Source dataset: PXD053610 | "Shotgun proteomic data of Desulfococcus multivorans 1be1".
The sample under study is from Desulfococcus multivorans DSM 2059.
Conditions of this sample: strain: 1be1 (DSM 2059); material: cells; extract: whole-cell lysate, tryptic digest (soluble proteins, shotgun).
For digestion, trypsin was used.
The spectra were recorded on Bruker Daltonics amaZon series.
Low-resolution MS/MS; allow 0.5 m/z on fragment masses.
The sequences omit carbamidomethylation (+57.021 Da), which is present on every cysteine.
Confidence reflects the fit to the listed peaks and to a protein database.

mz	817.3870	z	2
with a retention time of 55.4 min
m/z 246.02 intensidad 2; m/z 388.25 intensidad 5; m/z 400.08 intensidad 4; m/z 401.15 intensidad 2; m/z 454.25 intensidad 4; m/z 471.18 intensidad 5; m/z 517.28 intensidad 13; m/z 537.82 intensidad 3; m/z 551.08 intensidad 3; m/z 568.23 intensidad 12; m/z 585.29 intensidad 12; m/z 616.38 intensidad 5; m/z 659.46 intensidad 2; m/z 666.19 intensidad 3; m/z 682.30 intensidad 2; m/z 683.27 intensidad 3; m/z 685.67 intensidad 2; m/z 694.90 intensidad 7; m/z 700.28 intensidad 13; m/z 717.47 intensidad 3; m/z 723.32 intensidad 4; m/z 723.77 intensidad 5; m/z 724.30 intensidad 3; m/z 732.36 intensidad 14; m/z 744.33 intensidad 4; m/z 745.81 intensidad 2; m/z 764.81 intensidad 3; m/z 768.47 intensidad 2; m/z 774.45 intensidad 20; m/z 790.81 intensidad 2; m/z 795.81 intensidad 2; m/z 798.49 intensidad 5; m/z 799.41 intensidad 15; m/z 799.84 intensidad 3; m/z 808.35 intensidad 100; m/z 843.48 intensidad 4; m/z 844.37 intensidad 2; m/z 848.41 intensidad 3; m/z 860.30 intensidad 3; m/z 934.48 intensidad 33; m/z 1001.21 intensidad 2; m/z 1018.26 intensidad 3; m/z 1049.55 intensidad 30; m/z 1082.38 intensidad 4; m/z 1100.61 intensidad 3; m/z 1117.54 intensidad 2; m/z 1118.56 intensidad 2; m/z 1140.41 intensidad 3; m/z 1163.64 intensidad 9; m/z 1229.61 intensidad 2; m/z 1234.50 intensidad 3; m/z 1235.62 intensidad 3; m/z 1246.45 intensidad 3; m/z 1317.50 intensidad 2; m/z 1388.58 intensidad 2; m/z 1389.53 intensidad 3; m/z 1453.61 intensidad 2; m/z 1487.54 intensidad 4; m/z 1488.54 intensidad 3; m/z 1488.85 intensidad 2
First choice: VANDANN(deam)CGTVEAAVK
Confidence: confident, 99%
Modified residues: deamidation on N7; Elemental formula: C65H108N20O27S; Theoretical neutral mass: 1632.7413 Da; Share of listed intensity explained: 76%; Bonds covered: 13 of 15; Taxon: Desulfococcus multivorans; Order taken from the database: V1-A2, N3-D4
Fragment matches: 388.25 (y4); 400.08 (b4); 454.25 (b5-NH3); 471.18 (b5); 517.28 (y5); 568.23 (b6-NH3); 585.29 (b6); 616.38 (y6); 682.30 (b7-H2O); 683.27 (b7-NH3); 700.28 (b7); 717.47 (y7); 732.36 (y14 2+); 774.45 (y8); 808.35 (precursor-H2O 2+); 860.30 (b8); 934.48 (y9); 1018.26 (b10); 1049.55 (y10); 1117.54 (b11); 1118.56 (b11 isotope); 1163.64 (y11); 1229.61 (b12-NH3); 1234.50 (y12); 1235.62 (y12 isotope); 1246.45 (b12); 1317.50 (b13); 1388.58 (b14); 1487.54 (b15); 1488.54 (b15 isotope)